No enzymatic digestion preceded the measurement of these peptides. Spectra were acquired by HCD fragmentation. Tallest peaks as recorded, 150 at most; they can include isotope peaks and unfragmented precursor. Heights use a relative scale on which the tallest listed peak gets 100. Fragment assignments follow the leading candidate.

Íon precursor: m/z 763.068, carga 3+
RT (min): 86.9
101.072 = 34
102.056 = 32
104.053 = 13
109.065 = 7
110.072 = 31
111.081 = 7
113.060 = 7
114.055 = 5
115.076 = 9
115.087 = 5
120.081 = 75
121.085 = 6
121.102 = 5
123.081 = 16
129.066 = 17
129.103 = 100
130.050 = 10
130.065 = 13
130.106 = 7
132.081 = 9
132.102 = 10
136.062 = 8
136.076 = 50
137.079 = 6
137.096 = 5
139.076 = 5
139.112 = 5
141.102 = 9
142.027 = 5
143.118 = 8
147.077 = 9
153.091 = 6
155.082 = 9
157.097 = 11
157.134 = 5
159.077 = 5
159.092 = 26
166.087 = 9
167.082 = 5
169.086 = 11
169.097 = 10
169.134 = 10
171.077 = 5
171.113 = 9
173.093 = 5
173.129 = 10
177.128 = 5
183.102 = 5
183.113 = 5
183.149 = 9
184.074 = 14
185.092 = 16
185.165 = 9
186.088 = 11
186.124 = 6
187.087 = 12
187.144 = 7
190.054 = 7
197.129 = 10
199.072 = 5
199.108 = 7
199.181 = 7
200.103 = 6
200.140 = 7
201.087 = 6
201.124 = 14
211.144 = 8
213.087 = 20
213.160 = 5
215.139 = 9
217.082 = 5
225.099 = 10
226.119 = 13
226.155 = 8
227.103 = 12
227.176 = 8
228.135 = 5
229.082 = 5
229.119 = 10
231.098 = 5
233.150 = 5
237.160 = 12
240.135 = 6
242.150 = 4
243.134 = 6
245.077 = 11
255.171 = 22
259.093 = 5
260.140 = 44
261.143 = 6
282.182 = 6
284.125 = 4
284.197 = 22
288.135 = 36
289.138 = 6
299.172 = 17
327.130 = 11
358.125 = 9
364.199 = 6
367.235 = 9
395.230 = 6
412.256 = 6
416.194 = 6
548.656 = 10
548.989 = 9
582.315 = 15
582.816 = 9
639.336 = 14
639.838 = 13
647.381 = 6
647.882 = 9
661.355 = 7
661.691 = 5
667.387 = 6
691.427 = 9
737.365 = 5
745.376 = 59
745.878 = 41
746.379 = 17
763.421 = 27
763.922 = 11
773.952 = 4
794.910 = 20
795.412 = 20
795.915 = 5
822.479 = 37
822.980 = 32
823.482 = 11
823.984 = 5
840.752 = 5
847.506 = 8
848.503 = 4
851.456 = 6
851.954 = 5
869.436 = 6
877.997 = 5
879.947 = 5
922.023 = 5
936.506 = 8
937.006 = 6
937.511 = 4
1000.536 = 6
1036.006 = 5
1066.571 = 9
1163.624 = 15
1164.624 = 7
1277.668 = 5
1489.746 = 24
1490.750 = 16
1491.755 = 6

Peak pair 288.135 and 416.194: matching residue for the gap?
The separation is 128.059, consistent with glutamine (Q) at residue mass 128.059.

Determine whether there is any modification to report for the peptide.
No, none.

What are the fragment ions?
101.072: immonium Q
120.081: immonium F
121.085: immonium F M+1
132.102: y1
136.076: immonium Y
137.079: immonium Y M+1
159.092: immonium W
260.140: a2
261.143: a2 M+1
284.197: int. GLI
288.135: b2
289.138: b2 M+1
299.172: int. QGL
327.130: int. PDN
412.256: int. QGLI
416.194: b3
582.315: y10++
582.816: y10++ M+1
639.336: y11++
639.838: y11++ M+1
691.427: y6
745.376: y13++
745.878: y13++ M+1
746.379: y13++ M+2
794.910: y14++
795.412: y14++ M+1
795.915: y14++ M+2
851.456: y15++
851.954: y15++ M+1
936.506: y17++
937.006: y17++ M+1
937.511: y17++ M+2
1000.536: y18++
1066.571: y9
1163.624: y10
1164.624: y10 M+1
1277.668: y11
1489.746: y13
1490.750: y13 M+1
1491.755: y13 M+2

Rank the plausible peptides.
* TWQGLIVPDNPPYDKGAFRI - 99%